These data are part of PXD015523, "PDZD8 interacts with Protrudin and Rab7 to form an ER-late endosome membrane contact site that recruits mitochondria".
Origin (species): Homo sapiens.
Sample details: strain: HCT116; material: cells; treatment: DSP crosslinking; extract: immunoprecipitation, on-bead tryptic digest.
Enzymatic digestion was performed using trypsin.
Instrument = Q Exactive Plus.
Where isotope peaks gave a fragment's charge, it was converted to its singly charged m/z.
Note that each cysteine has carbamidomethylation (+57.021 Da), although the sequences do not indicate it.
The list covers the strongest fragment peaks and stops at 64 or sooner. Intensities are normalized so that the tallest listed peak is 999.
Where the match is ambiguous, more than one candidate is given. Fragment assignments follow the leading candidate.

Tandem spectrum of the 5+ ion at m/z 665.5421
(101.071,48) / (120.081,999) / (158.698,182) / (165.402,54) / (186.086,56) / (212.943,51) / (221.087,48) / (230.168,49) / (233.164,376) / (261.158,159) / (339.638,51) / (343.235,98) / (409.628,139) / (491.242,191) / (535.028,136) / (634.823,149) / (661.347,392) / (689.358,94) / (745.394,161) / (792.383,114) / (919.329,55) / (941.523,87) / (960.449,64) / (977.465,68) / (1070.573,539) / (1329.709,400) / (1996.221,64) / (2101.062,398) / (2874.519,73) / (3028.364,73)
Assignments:
  491.242 y4
  661.347 y6
  792.383 y7
  977.465 y9
  745.394 b13²⁺
  2101.062 b18
  186.086 int(GQ)
  101.071 imm(Q)
  120.081 imm(F)
Proposed peptides: {"EKEPHLVEEVSVLPKEEQFVGQMGLTENK": "90%"}
PTMs: none; Bonds covered: 6 of 28; Source protein: PDZ domain-containing protein 8 (PDZD8, Q8NEN9); Observed mass: 3322.674 Da